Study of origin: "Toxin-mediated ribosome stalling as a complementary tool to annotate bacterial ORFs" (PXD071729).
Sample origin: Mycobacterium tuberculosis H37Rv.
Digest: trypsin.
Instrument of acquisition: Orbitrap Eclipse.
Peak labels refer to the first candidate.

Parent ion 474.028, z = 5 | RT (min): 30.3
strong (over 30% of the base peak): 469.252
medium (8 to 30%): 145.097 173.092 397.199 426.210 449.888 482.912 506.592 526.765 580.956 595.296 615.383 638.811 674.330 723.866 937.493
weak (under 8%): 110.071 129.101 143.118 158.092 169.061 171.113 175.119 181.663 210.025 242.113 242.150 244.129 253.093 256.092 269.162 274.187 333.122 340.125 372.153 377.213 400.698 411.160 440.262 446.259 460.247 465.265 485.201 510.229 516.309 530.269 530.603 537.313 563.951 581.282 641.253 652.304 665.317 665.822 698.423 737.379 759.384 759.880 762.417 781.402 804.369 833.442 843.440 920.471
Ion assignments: 469.252 is y8²⁺, 674.330 is y12²⁺, 145.097 is a2, 638.811 is y11²⁺, 173.092 is b2, 449.888 is y12³⁺, 397.199 is y10³⁺, 595.296 is y10²⁺, 506.592 is y14³⁺, 482.912 is y13³⁺, 526.765 is y9²⁺, 426.210 is y11³⁺, 723.866 is y13²⁺, 937.493 is y8, 530.603 is y15³⁺ isotope, 143.118 is internal-AV-CO, 175.119 is y1, 665.822 is y12-NH3²⁺, 460.247 is y8-H2O²⁺, 759.880 is y14²⁺ isotope, 411.160 is internal-ASHD, 759.384 is y14²⁺, 158.092 is y1-NH3, 530.269 is y15³⁺, 253.093 is internal-HD, 242.150 is internal-AAV, 340.125 is internal-SHD, 110.071 is immonium H, 920.471 is y8-NH3, 377.213 is y6²⁺, 485.201 is b6-H2O, 665.317 is y12-H2O²⁺, 563.951 is y16³⁺, 171.113 is internal-AV, 244.129 is internal-TAA
Candidates:
* TAEGSGSSTAAVASHDPSHTRPSR (near certain, 99%)
Modified residues: none
Chemical formula: C94H152N34O38
Matched intensity: 74%
Backbone bonds with an ion: 12 of 23
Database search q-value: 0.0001
Protein match: Fructose-1,6-bisphosphatase class 2 (glpX, P9WN21)